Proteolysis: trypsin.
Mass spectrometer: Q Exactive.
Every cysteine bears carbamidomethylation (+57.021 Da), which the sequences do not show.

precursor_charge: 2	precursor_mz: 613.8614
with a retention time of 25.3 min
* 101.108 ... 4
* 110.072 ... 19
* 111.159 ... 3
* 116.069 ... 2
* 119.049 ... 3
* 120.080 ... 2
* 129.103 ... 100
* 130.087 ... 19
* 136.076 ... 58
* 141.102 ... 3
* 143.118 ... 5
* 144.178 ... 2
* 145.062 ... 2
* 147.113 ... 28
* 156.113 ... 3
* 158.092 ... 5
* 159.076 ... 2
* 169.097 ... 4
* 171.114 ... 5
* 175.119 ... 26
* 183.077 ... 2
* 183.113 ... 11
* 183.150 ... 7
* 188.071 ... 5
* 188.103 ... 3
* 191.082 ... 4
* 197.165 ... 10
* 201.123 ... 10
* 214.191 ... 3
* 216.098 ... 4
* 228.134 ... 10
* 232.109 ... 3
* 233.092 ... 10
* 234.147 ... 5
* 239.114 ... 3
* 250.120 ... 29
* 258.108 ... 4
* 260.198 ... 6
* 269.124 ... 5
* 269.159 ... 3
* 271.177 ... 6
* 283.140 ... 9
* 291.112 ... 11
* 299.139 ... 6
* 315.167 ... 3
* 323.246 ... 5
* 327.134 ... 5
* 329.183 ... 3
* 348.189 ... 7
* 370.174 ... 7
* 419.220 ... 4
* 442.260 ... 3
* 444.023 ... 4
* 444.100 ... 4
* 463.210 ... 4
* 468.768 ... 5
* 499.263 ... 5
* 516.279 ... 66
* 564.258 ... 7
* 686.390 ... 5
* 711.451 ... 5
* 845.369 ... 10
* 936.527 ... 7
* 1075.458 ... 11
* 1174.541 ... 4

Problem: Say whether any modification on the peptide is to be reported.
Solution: Negative.

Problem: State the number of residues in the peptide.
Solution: Number of residues: 12.

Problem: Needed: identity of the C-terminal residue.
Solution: K, lysine.

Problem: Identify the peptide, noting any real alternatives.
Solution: KLVEAGIPANSK, confident

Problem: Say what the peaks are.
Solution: 129.10 y1-H2O; 516.28 y5; 147.11 y1; 130.09 y1-NH3; 283.14 int. PAN; 348.19 y3; 370.17 int. PANS; 711.45 b7; 686.39 y7; 234.15 y2; 323.25 b3-H2O; 101.11 a1; 419.22 y4; 258.11 int. EAG; 214.19 a2

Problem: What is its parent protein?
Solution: DNA-directed RNA polymerase subunit beta (rpoB, A0AA87NM94, Treponema medium), residues 999 to 1010.

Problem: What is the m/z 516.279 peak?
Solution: The signal at m/z 516.279 corresponds to y5, namely the last 5 residues (PANSK), charge 1+.

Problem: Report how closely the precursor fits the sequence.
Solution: The expected m/z is 613.8588, making the error +4.2 ppm.